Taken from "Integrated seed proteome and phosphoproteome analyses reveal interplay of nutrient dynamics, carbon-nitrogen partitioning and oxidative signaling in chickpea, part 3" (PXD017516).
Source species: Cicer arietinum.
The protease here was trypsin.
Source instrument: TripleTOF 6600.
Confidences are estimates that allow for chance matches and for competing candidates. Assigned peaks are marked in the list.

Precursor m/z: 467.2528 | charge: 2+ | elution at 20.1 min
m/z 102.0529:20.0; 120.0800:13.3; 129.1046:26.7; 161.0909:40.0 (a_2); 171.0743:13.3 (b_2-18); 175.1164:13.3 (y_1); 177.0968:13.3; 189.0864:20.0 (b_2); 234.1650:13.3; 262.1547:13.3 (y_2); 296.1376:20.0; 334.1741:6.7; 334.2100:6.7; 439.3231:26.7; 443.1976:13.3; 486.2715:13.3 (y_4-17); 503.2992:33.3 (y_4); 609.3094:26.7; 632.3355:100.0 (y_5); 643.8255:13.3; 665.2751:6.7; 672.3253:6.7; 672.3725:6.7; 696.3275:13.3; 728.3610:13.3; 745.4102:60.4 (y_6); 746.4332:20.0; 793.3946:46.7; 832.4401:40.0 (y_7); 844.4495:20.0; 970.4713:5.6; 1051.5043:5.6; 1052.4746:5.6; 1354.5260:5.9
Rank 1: TSLEQISR (99%)
Modifications: none; Share of listed intensity explained: 49%; Backbone bonds with an ion: 6 of 7; Organism: Cicer arietinum; Measured neutral mass: 932.491 Da; Order not fixed by the main ion series: Q5-I6